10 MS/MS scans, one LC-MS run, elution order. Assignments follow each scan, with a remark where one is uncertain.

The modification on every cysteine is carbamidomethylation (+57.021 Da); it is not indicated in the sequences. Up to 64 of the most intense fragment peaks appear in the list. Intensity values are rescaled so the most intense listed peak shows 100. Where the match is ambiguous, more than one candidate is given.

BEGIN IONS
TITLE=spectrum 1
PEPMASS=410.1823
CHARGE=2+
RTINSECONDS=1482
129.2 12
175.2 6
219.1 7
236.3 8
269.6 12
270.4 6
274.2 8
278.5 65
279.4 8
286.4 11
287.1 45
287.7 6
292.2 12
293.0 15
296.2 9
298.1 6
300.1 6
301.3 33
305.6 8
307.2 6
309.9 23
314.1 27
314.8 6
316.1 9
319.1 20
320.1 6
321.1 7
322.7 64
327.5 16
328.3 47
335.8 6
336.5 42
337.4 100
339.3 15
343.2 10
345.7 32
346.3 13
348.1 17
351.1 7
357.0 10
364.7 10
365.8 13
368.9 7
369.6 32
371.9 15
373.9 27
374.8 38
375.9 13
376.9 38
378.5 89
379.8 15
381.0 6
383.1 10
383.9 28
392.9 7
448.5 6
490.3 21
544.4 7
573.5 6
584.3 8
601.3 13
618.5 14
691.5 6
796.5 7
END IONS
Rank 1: no reliable match
Precursor neutral mass: 818.350 Da

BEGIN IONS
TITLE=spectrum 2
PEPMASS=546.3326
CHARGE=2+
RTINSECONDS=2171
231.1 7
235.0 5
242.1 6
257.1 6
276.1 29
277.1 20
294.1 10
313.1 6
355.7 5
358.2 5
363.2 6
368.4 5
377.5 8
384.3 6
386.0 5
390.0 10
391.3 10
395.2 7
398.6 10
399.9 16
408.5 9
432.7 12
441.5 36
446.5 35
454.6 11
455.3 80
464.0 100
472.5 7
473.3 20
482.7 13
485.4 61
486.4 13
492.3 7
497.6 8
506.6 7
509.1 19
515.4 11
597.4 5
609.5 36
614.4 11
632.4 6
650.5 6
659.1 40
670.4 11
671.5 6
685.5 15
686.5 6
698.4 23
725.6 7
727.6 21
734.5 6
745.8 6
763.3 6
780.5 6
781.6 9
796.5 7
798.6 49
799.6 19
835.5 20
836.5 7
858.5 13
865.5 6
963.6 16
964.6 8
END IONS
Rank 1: KKTKGAAIQF 0.99
Theoretical neutral mass: 1090.6499 Da; Precursor neutral mass: 1090.651 Da
Fragment ions: 294.1 = y2 | 734.5 = y7 | 835.5 = y8 | 963.6 = y9 | 257.1 = b2 | 358.2 = b3 | 486.4 = b4 | 614.4 = b6 | 685.5 = b7 | 798.6 = b8 | 399.9 = b8^2+ | 464.0 = b9^2+ | 276.1 = y2-H2O | 597.4 = b6-NH3 | 780.5 = b8-H2O | 781.6 = b8-NH3 | 686.5 = b7 M+1 | 799.6 = b8 M+1 | 836.5 = y8 M+1 | 964.6 = y9 M+1

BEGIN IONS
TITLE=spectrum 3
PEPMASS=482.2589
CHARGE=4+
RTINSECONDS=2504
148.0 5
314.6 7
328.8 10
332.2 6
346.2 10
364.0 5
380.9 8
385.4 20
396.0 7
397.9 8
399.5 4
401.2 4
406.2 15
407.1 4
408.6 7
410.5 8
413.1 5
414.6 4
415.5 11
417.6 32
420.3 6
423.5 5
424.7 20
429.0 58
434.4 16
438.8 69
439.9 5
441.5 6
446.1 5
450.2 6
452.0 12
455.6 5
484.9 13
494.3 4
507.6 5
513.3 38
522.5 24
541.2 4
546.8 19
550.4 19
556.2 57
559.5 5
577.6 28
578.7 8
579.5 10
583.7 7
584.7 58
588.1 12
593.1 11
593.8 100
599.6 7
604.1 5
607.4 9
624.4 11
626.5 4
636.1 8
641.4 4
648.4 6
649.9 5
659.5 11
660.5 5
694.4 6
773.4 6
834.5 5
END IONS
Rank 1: VDRREPNTGKNLREIE 0.95
Theoretical neutral mass: 1925.0079 Da; Precursor neutral mass: 1925.006 Da
Fragment ions: 148.0 = y1 | 659.5 = y5 | 773.4 = y6 | 636.1 = y11^2+ | 328.8 = b5^2+ | 434.4 = b7^2+ | 484.9 = b8^2+ | 513.3 = b9^2+ | 577.6 = b10^2+ | 385.4 = b10^3+ | 556.2 = b14^3+ | 593.8 = b15^3+ | 641.4 = y5-H2O | 660.5 = y5 M+1

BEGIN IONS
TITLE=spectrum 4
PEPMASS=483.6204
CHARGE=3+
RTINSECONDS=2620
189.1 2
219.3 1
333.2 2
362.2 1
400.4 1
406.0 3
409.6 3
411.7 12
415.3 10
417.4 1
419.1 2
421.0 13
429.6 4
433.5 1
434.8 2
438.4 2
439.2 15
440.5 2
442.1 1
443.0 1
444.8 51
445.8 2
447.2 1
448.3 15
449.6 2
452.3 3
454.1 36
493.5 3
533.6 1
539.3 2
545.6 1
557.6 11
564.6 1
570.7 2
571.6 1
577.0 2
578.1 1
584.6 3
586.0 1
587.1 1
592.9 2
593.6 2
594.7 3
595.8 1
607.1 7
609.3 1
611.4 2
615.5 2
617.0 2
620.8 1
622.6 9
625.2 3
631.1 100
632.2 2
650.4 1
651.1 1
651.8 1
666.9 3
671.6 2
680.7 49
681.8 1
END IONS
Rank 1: LKKSITKGEQFVA 0.95
Theoretical neutral mass: 1447.8399 Da; Precursor neutral mass: 1447.839 Da
Fragment ions: 493.5 = b9^2+ | 557.6 = b10^2+ | 631.1 = b11^2+ | 421.0 = b11^3+ | 680.7 = b12^2+ | 454.1 = b12^3+ | 439.2 = b4-H2O

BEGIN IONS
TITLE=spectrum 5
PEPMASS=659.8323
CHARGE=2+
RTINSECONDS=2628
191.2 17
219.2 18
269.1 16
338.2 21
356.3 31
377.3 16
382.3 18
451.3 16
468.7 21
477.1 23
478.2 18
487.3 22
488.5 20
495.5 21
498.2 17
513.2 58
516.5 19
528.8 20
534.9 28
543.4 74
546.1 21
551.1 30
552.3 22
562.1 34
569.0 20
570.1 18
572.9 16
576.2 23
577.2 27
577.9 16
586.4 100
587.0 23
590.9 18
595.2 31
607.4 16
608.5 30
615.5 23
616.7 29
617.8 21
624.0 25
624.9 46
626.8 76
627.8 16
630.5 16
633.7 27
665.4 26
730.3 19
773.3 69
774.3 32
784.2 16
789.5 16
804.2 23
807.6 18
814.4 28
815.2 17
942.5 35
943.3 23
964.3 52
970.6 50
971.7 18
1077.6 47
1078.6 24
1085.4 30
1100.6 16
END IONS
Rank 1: unidentified
Precursor neutral mass: 1317.650 Da

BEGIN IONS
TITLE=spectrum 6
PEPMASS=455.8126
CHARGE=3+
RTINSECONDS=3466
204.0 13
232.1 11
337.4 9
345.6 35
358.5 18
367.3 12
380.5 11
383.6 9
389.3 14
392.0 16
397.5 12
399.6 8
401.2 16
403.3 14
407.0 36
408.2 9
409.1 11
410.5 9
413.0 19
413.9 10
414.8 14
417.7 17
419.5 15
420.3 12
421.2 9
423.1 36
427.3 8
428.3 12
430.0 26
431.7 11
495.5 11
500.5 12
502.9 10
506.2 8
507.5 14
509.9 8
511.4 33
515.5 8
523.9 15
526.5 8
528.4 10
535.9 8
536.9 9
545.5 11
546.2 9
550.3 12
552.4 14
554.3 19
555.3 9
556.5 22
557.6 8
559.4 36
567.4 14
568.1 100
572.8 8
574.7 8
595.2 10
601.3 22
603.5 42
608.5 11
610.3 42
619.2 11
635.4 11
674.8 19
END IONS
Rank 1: no confident match
Precursor neutral mass: 1364.416 Da

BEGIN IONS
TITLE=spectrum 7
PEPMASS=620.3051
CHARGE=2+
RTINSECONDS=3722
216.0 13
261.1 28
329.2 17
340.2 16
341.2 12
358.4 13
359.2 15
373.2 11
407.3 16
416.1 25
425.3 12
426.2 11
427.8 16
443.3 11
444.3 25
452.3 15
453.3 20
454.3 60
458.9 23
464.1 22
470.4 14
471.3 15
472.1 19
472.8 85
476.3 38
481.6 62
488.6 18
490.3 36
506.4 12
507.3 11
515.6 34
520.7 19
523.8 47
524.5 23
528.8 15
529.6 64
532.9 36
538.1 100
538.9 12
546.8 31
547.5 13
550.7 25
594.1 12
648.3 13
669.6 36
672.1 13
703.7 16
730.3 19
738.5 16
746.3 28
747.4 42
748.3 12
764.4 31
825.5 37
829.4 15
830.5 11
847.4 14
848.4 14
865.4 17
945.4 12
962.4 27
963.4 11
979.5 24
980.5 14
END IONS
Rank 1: QMKNYVTNIE 0.95
Theoretical neutral mass: 1238.5965 Da; Precursor neutral mass: 1238.596 Da
Fragment ions: 261.1 = y2 | 476.3 = y4 | 738.5 = y6 | 764.4 = b6 | 865.4 = b7 | 979.5 = b8 | 546.8 = b9^2+ | 648.3 = b5-NH3 | 746.3 = b6-H2O | 847.4 = b7-H2O | 962.4 = b8-NH3 or y8-H2O

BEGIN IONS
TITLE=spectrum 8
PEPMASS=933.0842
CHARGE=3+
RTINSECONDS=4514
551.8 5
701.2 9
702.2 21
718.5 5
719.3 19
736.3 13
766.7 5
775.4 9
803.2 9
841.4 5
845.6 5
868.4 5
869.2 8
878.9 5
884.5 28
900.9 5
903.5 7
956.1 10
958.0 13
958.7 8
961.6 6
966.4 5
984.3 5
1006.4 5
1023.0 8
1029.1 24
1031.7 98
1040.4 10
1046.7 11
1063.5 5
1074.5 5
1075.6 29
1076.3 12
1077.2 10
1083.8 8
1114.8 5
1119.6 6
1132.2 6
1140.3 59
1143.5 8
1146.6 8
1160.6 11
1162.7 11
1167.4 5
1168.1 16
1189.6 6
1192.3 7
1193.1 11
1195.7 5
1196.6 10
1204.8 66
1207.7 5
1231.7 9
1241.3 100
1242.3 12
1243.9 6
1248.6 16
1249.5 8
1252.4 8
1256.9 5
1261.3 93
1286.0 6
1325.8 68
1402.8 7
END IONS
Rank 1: unknown
Precursor neutral mass: 2796.231 Da

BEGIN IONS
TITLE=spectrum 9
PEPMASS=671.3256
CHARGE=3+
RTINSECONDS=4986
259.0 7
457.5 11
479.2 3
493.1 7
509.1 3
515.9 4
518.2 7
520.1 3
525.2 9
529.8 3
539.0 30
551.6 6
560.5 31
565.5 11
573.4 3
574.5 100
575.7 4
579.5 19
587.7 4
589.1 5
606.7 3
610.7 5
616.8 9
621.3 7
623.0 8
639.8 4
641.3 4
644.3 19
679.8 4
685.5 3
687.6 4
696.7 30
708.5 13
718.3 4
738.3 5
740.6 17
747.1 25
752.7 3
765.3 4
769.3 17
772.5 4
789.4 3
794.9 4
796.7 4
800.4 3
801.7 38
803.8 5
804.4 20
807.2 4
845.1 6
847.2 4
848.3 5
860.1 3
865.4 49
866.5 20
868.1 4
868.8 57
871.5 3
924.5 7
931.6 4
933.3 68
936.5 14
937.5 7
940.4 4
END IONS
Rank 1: none found
Precursor neutral mass: 2010.955 Da

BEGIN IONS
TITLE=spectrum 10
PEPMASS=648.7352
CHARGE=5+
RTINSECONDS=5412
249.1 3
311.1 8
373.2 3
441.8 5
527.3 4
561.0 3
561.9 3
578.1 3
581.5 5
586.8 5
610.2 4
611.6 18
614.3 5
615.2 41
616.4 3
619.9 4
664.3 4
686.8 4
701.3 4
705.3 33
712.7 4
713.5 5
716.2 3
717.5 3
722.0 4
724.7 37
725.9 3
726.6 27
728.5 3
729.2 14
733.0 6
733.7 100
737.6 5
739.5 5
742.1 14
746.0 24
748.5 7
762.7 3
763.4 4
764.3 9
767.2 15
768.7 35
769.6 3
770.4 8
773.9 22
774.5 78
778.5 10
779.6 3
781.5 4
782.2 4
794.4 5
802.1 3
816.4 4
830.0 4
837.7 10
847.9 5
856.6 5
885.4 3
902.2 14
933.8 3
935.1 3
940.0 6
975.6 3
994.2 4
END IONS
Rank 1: not identified
Precursor neutral mass: 3238.640 Da

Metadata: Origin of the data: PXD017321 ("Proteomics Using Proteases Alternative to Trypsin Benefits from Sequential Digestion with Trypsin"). Organism(s): Schizosaccharomyces pombe OY26. Cells lysed in RIPA with protease inhibitors, short in-gel run on 4-12% Bis-Tris gel, reduction/alkylation, in-gel digestion (AspN or GluC, 16 h), C18 StageTip desalting; nanoLC C18 110 min gradient, Orbitrap Elite, top-20 CID in ion trap. Sample details: strain: oy26; material: whole cell lysate; extract: in-gel digest with GluC. Cleaved with Glu-C. Fragmentation was carried out by CID, with LTQ Orbitrap Elite as the instrument. Expect fragment mass errors of up to 0.5 m/z.